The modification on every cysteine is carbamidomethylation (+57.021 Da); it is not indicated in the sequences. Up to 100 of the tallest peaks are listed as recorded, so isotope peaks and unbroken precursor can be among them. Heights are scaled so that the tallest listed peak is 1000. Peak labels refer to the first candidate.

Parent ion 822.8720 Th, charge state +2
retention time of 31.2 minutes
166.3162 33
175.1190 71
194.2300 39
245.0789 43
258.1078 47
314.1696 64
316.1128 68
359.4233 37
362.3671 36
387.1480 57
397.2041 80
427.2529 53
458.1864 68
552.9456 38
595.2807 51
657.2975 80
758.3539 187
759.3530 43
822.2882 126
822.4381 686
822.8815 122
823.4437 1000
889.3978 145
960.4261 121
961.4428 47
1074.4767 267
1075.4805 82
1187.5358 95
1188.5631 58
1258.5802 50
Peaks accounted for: 175.1190 (y1) | 657.2975 (y6) | 758.3539 (y7) | 889.3978 (y8) | 960.4261 (y9) | 1074.4767 (y10) | 1187.5358 (y11) | 1258.5802 (y12) | 258.1078 (b3) | 387.1480 (b4) | 458.1864 (b5) | 314.1696 (int. EAL) | 316.1128 (int. ADE) | 759.3530 (y7 iso1) | 1075.4805 (y10 iso1)
Candidate: AADEALNAMTSNGSHR
Probability: 99%
Formula: C64H105N23O26S
Precursor error: -1.7 ppm
Intensity explained: 37%
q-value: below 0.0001
Source protein: Stromal interaction molecule 1 (STIM1, Q13586)
Location: 543-558
Protein's organism: Homo sapiens
Observed mass: 1643.729 Da

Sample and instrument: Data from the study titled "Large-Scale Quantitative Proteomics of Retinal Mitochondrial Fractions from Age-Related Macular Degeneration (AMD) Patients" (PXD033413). Sample organism: Homo sapiens. Experimental condition: material: retinal pigment epithelium, organelle-enriched fraction; clinical group: no AMD (Minnesota Grading System stage 1). Peptides were produced with trypsin as the protease. The mass spectrometer used for acquisition was Orbitrap Fusion Lumos.